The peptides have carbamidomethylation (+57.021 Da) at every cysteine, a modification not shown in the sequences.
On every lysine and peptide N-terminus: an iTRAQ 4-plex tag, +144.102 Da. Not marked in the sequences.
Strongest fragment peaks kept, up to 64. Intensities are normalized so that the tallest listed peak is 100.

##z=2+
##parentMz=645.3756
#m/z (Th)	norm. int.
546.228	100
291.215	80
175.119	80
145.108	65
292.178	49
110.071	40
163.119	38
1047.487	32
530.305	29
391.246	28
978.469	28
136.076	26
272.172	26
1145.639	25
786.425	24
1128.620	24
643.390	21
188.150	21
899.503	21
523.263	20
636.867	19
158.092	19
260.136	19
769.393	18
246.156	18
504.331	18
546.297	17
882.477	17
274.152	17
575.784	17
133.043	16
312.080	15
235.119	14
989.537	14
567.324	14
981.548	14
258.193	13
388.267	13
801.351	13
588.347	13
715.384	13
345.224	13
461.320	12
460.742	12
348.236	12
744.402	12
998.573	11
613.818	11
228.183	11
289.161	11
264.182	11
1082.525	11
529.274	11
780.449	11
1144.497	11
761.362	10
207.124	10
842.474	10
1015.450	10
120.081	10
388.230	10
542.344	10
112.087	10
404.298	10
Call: FVIATGERPR
Est. probability: 99%
Modifications: only the fixed ones | Molecular formula: C55[13C]3H96N17[15N]O15 | Intensity explained: 33% | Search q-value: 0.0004 | Species: Mus musculus | Neutral mass: 1288.737 Da | Stretches of unproven order: T5-R8
Interpreted peaks: 112.09: Imm-R-NH3; 120.08: Imm-F; 145.11: cleaved tag; 158.09: y1-NH3+; 175.12: y1+; 264.18: a1+; 272.17: y2+; 292.18: b1+; 391.25: b2+; 504.33: b3+; 636.87: precursor-NH3++; 715.38: y6+; 769.39: y7-NH3+; 786.43: y7+; 882.48: y8-NH3+; 899.50: y8+; 981.55: y9-NH3+; 998.57: y9+

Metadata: The sample is from Mus musculus. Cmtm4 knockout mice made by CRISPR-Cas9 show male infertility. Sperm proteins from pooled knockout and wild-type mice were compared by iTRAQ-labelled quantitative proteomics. Sample details: material: sperm; itraq mix: Cmtm4 knockout and wild type. Proteolysis was carried out with trypsin. Analysis was carried out on Q Exactive.